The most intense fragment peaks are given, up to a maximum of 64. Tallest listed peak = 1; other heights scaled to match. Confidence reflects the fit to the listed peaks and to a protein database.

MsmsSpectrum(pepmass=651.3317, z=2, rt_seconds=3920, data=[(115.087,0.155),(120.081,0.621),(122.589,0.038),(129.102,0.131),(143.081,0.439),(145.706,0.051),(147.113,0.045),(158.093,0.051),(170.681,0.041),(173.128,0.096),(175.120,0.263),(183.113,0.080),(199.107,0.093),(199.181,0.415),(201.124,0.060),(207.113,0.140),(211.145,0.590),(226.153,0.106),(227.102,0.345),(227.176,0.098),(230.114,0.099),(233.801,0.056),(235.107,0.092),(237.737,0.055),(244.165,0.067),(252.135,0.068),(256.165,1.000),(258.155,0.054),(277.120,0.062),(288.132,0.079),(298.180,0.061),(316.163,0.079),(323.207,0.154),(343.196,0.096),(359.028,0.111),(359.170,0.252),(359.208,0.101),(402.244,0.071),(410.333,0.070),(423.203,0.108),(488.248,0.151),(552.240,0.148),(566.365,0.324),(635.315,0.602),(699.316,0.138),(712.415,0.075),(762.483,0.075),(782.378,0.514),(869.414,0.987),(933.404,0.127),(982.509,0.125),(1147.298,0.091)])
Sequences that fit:
1) AALLSFFETM(ox)R - firm, 99%
Elemental formula: C59H92N14O17S | Error: +0.2 ppm | Intensity explained: 54% | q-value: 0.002 | Measured neutral mass: 1300.649 Da
Ion assignments:
mz,ion
115.087,a2
120.081,Imm-F
143.081,b2
158.093,y1-NH3
175.120,y1
256.165,b3
258.155,y2-CH4SO
423.203,y3
488.248,y4-CH4SO
552.240,y4
635.315,y5-CH4SO
699.316,y5
782.378,y6-CH4SO
869.414,y7-CH4SO
933.404,y7

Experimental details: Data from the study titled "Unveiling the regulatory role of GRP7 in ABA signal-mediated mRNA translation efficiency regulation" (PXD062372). The sample originates from Arabidopsis thaliana. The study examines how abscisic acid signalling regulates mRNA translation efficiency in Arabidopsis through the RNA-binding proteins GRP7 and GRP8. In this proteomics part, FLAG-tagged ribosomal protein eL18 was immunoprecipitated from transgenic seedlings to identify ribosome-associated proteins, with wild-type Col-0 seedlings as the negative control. Sample conditions: material: seedlings, 3 days old; strain: Col-0; genotype: wild type (no FLAG tag); extract: anti-FLAG immunoprecipitate; method: in-gel digest, nanoLC-MS/MS Q Exactive. The proteins had been digested by trypsin. Fragmentation used: HCD.